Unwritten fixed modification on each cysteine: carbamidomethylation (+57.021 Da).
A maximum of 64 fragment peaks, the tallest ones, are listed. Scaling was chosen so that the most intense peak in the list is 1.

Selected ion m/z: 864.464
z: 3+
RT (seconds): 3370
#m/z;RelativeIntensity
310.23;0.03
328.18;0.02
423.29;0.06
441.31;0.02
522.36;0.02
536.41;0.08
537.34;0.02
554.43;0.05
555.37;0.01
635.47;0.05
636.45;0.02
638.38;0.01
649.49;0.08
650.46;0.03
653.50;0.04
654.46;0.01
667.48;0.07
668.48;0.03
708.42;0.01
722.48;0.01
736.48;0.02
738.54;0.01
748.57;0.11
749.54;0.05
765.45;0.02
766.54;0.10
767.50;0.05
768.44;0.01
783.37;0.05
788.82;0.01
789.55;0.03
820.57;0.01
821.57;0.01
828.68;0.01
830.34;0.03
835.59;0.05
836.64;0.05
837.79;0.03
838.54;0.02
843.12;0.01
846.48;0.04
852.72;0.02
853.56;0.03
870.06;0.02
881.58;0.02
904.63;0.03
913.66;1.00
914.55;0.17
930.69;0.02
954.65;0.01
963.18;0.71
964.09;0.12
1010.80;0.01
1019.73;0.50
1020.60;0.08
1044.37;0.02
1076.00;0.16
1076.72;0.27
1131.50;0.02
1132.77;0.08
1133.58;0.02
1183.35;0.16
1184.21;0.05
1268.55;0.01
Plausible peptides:
  LLTILLVSPILM[+15.9949]HSNYEYNWR (confidence 99%)
Matched intensity: 71% | Measured neutral mass: 2590.370 Da
Matched peaks:
| m/z | ion |
|---|---|
| 913.66 | y14++ |
| 963.18 | y15++ |
| 1019.73 | y16++ |
| 1076.00 | y17++ |
| 1183.35 | y19++ |
| 748.57 | b7-H2O |
| 766.54 | b7 |
| 649.49 | b6-H2O |
| 1132.77 | y18++ |
| 536.41 | b5-H2O |
| 667.48 | b6 |
| 423.29 | b4-H2O |
| 749.54 | b7-H2O iso1 |
| 835.59 | b8-H2O |
| 554.43 | b5 |
| 653.50 | b12-H2O++ |
| 310.23 | b3-H2O |
| 853.56 | b8 |
| 650.46 | b6-H2O iso1 |
| 668.48 | b6 iso1 |
| 441.31 | b4 |
| 537.34 | b5-H2O iso1 |
| 1131.50 | y8 |
| 555.37 | b5 iso1 |

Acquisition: Conditions of this sample: run type: standard; material: synthetic tryptic peptide pool. Mass spectrometer: Orbitrap Fusion ETD. Fragmentation method: CID. Fragment tolerance: 0.5 m/z. Source: synthetic peptides.